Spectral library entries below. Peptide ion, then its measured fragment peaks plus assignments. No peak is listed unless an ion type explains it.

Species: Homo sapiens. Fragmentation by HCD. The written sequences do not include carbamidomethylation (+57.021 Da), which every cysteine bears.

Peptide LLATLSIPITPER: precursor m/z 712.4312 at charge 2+
102.055   38 <immonium E>
145.097   28 <internal AT-CO>
155.081   35 <internal AT-H2O>
173.092   125 <internal AT>
173.129   30 <internal LS-CO>
175.119   282 <y1>
183.112   31 <internal LS-H2O>
183.150   64 <internal IP-CO>
185.128   35 <internal LA>
187.144   84 <internal TL-CO>
197.128   63 <internal TL-H2O>
199.180   815 <a2>
201.123   105 <internal LS>
211.144   63 <internal IP>
215.139   79 <internal TL>
227.175   815 <b2>
268.165   396 <internal LAT-H2O>
284.160   88 <internal TLS-H2O>
286.175   112 <internal LAT>
296.196   251 <internal LSI-H2O>
298.212   239 <b3>
302.170   34 <internal TLS>
312.192   69 <internal PIT>
314.206   29 <internal LSI>
356.704   30 <y6++>
373.209   26 <internal ATLS>
381.250   304 <b4-H2O>
384.187   166 <y3-NH3>
399.259   174 <b4>
401.213   192 <y3>
484.348   37 <a5>
485.231   30 <y4-NH3>
494.332   66 <b5-H2O>
502.261   90 <y4>
512.345   23 <b5>
581.363   162 <b6-H2O>
599.372   60 <b6>
695.371   93 <y6-NH3>
825.483   346 <y7>
912.514   999 <y8>
1025.598   378 <y9>
1126.641   349 <y10>
1179.672   71 <y11-H2O>
1197.683   375 <y11>
Assignment confidence: 0.99

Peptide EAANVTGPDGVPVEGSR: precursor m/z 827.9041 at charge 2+
158.091   25 <y1-NH3>
175.120   148 <y1>
186.087   83 <internal AN>
201.086   53 <b2>
201.122   37 <internal VT>
315.166   51 <internal NVT>
319.173   58 <y3>
326.172   63 <internal PVE>
368.155   65 <b4-H2O>
386.165   186 <b4>
467.225   88 <b5-H2O>
468.206   59 <b5-NH3>
485.237   165 <b5>
644.334   666 <y6>
743.401   58 <y7>
800.427   313 <y8>
1012.503   483 <y10>
1069.523   801 <y11>
1170.573   999 <y12>
1269.626   188 <y13>
Assignment confidence: 0.99

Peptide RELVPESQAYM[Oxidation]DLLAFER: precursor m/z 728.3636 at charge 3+
120.081   72 <immonium F>
136.076   311 <immonium Y>
157.108   16 <y1-H2O>
158.092   15 <y1-NH3>
175.119   179 <y1>
185.128   19 <internal LA>
197.128   16 <internal VP>
199.108   74 <internal PE-CO>
200.103   19 <internal QA>
216.098   65 <internal SQ>
219.113   26 <internal AF>
226.119   17 <y3++>
227.103   144 <internal PE>
243.133   15 <internal EL>
249.123   22 <internal FE-CO>
263.070   74 <internal M[Oxidation]D>
269.124   37 <b2-NH3>
277.118   24 <internal FE>
286.151   23 <b2>
287.136   51 <y2-NH3>
296.124   82 <internal PES-H2O>
298.181   21 <b5++>
304.161   68 <y2>
311.105   23 <internal YM[Oxidation]>
314.135   63 <internal PES>
348.156   17 <internal AFE>
362.703   42 <b6++>
371.240   21 <a3>
376.154   34 <internal M[Oxidation]DL>
397.214   33 <b7-H2O++>
399.235   100 <b3>
406.221   19 <b7++>
426.133   91 <internal YM[Oxidation]D>
434.203   31 <y3-NH3>
442.193   96 <internal PESQ>
451.229   157 <y3>
470.308   248 <a4>
481.277   16 <b4-NH3>
498.303   999 <b4>
505.240   24 <y4-NH3>
505.766   41 <b9++>
513.231   36 <internal PESQA>
522.267   390 <y4>
635.352   323 <y5>
696.404   70 <a6>
724.399   274 <b6>
748.435   206 <y6>
783.436   37 <a7>
793.420   86 <b7-H2O>
811.431   113 <b7>
863.462   389 <y7>
911.496   92 <a8>
939.490   137 <b8>
946.500   220 <y8-CH4SO>
982.531   153 <a9>
993.501   23 <b9-NH3>
1010.521   282 <b9>
1109.563   178 <y9-CH4SO>
1180.601   131 <y10-CH4SO>
1244.595   66 <y10>
1372.658   21 <y11>
1395.693   22 <y12-CH4SO>
Assignment confidence: 0.99

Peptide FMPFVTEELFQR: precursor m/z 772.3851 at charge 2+
120.081   320 <immonium F>
173.128   19 <internal VT-CO>
175.119   137 <y1>
201.123   19 <internal VT>
217.133   634 <internal PF-CO>
219.150   25 <internal FV-CO>
245.128   792 <internal PF>
247.143   19 <internal FV>
251.121   475 <a2>
279.116   96 <b2>
303.177   49 <y2>
344.197   260 <internal PFV>
376.169   42 <b3>
445.247   44 <internal PFVT>
450.245   142 <y3>
546.304   63 <y4-NH3>
563.332   149 <y4>
624.323   90 <y10-H2O++>
633.329   526 <y10++>
692.371   219 <y5>
698.846   21 <y11++>
703.329   46 <internal PFVTEE>
821.416   315 <y6>
904.457   19 <y7-H2O>
922.462   999 <y7>
1003.528   44 <y8-H2O>
1021.532   896 <y8>
1168.600   361 <y9>
1265.653   852 <y10>
Assignment confidence: 0.99